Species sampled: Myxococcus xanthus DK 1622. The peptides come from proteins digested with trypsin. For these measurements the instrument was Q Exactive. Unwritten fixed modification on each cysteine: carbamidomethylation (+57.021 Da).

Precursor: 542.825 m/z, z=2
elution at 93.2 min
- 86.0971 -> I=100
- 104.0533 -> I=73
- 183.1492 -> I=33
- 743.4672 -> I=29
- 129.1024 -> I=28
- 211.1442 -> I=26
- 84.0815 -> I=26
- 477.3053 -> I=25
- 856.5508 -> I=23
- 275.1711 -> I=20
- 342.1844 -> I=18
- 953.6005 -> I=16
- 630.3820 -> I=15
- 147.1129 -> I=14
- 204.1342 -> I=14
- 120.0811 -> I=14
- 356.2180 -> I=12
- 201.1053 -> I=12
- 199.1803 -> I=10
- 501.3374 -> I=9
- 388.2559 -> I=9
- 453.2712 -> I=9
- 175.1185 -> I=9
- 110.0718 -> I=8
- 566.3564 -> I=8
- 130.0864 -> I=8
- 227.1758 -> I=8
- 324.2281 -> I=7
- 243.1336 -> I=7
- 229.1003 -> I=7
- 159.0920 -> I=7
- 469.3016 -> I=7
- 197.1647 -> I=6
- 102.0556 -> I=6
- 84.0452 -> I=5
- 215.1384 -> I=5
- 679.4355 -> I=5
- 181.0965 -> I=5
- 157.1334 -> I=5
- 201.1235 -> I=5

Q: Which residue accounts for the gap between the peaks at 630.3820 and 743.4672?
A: Measured gap 113.0852 versus residue mass 113.0841: a match to leucine or isoleucine (L/I).

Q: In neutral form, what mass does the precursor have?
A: Neutral mass: 1083.635 Da; formula: (m/z − 1.00728) × 2.

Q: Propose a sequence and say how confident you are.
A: {"MPLLELIAGK": 0.99}

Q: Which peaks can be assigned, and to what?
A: 147.1129 is y1, 204.1342 is y2, 275.1711 is y3, 388.2559 is y4, 501.3374 is y5, 630.3820 is y6, 743.4672 is y7, 856.5508 is y8, 953.6005 is y9, 477.3053 is y9++, 229.1003 is b2, 342.1844 is b3, 129.1024 is y1-H2O, 130.0864 is y1-NH3, 201.1053 is a2, 183.1492 is internal PL-CO, 199.1803 is internal LL-CO, 211.1442 is internal PL, 215.1384 is internal LE-CO, 227.1758 is internal LL, 243.1336 is internal LE, 324.2281 is internal PLL, 356.2180 is internal LLE, 453.2712 is internal PLLE, 469.3016 is internal LLEL, 566.3564 is internal PLLEL, 679.4355 is internal PLLELI, 84.0452 is immonium E-H2O, 84.0815 is immonium K-NH3, 86.0971 is immonium L/I, 102.0556 is immonium E, 104.0533 is immonium M

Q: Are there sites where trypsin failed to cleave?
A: It has none.